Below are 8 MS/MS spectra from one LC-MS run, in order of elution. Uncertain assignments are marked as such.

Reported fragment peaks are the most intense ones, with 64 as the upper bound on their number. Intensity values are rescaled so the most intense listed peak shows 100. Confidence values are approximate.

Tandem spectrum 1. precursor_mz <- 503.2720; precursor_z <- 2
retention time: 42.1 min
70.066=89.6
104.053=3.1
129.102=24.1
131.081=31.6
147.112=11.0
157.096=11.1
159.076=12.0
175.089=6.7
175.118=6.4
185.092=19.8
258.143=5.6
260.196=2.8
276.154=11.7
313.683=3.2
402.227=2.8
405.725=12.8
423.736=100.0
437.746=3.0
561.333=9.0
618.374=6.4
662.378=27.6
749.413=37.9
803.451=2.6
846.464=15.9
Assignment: SAPSTSTVVR as its M+1 isotope - 99%
Theoretical neutral mass: 1003.5298 Da | Bond coverage: 5 of 9
Peak labels:
m/z 70.066: imm P
m/z 131.081: a2
m/z 157.096: internal PS-CO
m/z 159.076: b2
m/z 175.118: y1
m/z 185.092: internal PS
m/z 423.736: y8(2+)
m/z 561.333: y5
m/z 662.378: y6
m/z 749.413: y7
m/z 846.464: y8

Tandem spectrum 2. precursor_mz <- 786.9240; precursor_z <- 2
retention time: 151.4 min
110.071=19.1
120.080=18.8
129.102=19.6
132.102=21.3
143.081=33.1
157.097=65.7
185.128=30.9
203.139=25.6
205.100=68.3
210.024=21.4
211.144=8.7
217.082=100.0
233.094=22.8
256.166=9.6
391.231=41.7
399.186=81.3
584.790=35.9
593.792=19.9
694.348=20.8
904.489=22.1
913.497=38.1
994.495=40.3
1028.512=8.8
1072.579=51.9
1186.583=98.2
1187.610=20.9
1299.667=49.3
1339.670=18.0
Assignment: VMRPSQTLN[Deamidated]SAIAAL - 85%; something unlisted - 15%
Theoretical neutral mass: 1571.8341 Da | Bond coverage: 6 of 14 | Protein: Isocitrate dehydrogenase [NADP] (idh, Q88FS1)
Peak labels:
m/z 132.102: y1
m/z 185.128: y2-H2O
m/z 203.139: y2
m/z 256.166: y3-H2O
m/z 584.790: b11-H2O(2+)
m/z 593.792: b11(2+)
m/z 913.497: b8
m/z 1028.512: b9
m/z 1186.583: b11
m/z 1299.667: b12

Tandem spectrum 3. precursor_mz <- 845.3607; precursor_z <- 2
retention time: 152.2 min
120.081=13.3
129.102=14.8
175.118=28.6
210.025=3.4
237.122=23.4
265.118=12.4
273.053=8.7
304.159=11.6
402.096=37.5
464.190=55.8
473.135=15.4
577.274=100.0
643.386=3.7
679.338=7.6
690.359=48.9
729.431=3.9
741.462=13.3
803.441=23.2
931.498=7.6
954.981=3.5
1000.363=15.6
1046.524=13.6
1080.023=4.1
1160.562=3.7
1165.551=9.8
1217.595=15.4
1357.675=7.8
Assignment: C[Pyro-carbamidomethyl]EEAGNDQLILC[Carbamidomethyl]ER - 75%; something unlisted - 25%
Peak labels:
m/z 175.118: y1
m/z 273.053: b2
m/z 304.159: y2
m/z 402.096: b3
m/z 464.190: y3
m/z 473.135: b4
m/z 577.274: y4
m/z 690.359: y5
m/z 803.441: y6
m/z 931.498: y7
m/z 1000.363: b9
m/z 1046.524: y8
m/z 1160.562: y9
m/z 1217.595: y10

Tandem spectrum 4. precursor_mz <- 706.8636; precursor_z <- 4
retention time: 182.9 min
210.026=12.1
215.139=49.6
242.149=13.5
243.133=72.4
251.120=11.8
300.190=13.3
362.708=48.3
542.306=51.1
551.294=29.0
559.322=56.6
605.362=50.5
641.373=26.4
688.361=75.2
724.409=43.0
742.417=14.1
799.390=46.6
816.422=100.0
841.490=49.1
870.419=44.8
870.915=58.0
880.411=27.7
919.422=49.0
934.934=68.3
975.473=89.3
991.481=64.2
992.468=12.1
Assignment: RLGSQVTVIEYLDRIC[Carbamidomethyl]PGTDTETAK as its M+2 isotope - 90%
Theoretical neutral mass: 2821.4280 Da | Bond coverage: 6 of 24
Peak labels:
m/z 300.190: internal VTV
m/z 362.708: b7-H2O(2+)
m/z 542.306: b5
m/z 641.373: b6
m/z 724.409: b7-H2O
m/z 742.417: b7
m/z 841.490: b8
m/z 870.419: y15(2+)
m/z 870.915: y15(2+) M+1
m/z 934.934: y16(2+)
m/z 991.481: y17(2+)

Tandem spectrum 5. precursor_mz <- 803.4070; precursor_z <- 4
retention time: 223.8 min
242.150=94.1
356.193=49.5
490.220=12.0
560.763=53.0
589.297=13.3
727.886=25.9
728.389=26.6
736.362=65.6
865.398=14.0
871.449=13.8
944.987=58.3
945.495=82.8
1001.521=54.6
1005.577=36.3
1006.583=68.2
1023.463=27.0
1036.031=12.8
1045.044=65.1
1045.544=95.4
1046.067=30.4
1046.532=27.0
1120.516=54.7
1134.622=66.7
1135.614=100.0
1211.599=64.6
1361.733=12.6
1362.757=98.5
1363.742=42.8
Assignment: FLEALRREPNLDWTFLSPSAEFVEGER as its M+2 isotope - 90%
Theoretical neutral mass: 3207.5989 Da | Bond coverage: 10 of 26 | Protein: NAD-binding protein (PP_1392, Q88N24)
Peak labels:
m/z 490.220: y4
m/z 560.763: y10(2+)
m/z 589.297: y5
m/z 727.886: b12(2+)
m/z 728.389: b12(2+) M+1
m/z 736.362: y6
m/z 865.398: y7
m/z 871.449: b14(2+)
m/z 944.987: b15(2+)
m/z 945.495: b15(2+) M+1
m/z 1001.521: b16(2+)
m/z 1023.463: y9
m/z 1036.031: b17-H2O(2+)
m/z 1045.044: b17(2+)
m/z 1045.544: b17(2+) M+1
m/z 1120.516: y10

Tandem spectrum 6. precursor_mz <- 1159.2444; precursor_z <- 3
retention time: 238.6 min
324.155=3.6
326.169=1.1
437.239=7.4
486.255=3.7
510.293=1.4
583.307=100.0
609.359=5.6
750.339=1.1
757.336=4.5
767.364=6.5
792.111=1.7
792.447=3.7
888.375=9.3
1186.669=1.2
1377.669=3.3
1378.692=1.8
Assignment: DVVAAEDGMPVEIAVPVENQGAAPMVTSIPPELQ as its M+2 isotope - 35%; DVVAAEDGMPVEIAVPVENQGAAPM[Oxidation]VSSIPPELQ - 15%; something unlisted - 50%
The evidence is split between these peptides.
Peak labels (top candidate):
m/z 324.155: internal PPE
m/z 326.169: internal PVE
m/z 437.239: internal IPPE
m/z 486.255: y4
m/z 510.293: internal PVEIA
m/z 583.307: y5
m/z 609.359: internal PVEIAV
m/z 757.336: b8
m/z 888.375: b9

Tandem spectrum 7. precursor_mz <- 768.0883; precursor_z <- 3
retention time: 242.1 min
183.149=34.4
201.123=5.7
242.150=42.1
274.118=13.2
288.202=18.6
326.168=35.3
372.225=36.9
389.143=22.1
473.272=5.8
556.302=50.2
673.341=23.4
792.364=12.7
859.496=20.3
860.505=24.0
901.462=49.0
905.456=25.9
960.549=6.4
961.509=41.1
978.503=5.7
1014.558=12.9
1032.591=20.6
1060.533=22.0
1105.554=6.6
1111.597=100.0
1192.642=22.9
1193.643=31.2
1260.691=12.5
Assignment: VM[Oxidation]GIFLGQDVIPIDLAETPQK as its M+2 isotope - 90%
Theoretical neutral mass: 2299.2134 Da | Bond coverage: 5 of 20 | Protein: Glycosyl transferase (PP_1786, Q88LZ0)
Peak labels:
m/z 326.168: internal PID
m/z 372.225: y3
m/z 473.272: y4
m/z 556.302: y10(2+)
m/z 901.462: y8
m/z 1014.558: y9
m/z 1111.597: y10

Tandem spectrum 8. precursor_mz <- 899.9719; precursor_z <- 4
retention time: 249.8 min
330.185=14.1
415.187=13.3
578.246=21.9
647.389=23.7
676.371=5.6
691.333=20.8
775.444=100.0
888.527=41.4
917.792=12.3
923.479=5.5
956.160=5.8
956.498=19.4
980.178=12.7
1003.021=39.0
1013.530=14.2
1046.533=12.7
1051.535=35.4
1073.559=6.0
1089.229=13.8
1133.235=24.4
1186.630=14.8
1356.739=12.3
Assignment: VVMLNTAVQGATHGFLQDDQLAVLEAALKEAGER as its M+2 isotope - 55%; something unlisted - 45%
Peak labels:
m/z 330.185: b3
m/z 415.187: y4-NH3
m/z 956.160: y27(3+)
m/z 956.498: y27(3+) M+1
m/z 1013.530: b10
m/z 1051.535: y30(3+)
m/z 1073.559: y10
m/z 1089.229: y31(3+)
m/z 1186.630: y11
m/z 1356.739: y13

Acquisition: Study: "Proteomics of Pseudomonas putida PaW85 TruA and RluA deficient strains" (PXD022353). The sample was sourced from Pseudomonas putida KT2440. Sample details: strain: PaW85 (KT2440 isogenic); material: whole cells; genotype: truA deletion; medium: M9 glucose + casamino acids; time: mid-log phase. Peptides were produced with trypsin as the protease. Recorded on LTQ Orbitrap XL.